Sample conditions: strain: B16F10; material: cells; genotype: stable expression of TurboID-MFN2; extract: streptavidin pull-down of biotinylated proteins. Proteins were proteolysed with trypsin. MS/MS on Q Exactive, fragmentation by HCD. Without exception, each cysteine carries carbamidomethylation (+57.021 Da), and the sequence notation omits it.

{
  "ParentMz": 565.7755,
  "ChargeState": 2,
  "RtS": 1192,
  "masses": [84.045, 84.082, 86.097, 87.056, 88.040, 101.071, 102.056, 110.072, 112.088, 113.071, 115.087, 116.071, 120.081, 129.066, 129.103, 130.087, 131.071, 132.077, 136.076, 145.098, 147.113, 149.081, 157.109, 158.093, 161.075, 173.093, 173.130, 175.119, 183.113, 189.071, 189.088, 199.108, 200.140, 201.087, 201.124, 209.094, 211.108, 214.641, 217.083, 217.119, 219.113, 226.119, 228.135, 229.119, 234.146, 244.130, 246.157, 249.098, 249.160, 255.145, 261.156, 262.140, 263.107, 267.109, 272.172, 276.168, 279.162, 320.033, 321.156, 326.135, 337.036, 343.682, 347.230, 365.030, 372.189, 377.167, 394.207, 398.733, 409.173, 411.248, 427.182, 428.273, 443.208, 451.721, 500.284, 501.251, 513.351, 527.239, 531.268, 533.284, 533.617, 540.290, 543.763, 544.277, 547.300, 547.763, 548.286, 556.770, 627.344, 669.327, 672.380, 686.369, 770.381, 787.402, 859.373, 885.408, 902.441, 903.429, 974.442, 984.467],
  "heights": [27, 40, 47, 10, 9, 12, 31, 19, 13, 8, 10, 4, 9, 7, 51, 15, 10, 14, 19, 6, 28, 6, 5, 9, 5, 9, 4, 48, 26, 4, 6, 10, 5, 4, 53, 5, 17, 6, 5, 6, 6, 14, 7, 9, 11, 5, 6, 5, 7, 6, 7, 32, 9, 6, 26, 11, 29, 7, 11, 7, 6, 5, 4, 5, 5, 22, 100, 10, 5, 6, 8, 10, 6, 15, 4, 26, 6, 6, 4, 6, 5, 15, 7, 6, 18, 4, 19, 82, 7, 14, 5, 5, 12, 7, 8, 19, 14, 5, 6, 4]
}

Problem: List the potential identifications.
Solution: EVDTEERPR
ID confidence: confident, 99%

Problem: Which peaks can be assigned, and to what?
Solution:
84.045  imm(E-H2O)
88.040  imm(D)
102.056  a1
112.088  imm(R-NH3)
157.109  y1-H2O
158.093  y1-NH3
175.119  y1
189.088  internal-DT-CO
201.124  a2
211.108  b2-H2O
217.083  internal-DT
229.119  b2
255.145  y2-NH3
272.172  y2
279.162  y4++
326.135  b3-H2O
343.682  y5++
394.207  y6++
411.248  y3-NH3
427.182  b4-H2O
428.273  y3
443.208  y7-NH3++
451.721  y7++
501.251  y8++
540.290  y4-NH3
556.770  precursor-H2O++
669.327  y5-NH3
686.369  y5
770.381  y6-NH3
787.402  y6
859.373  b7
885.408  y7-NH3
902.441  y7
984.467  y8-NH3

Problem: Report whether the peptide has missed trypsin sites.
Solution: No site was missed.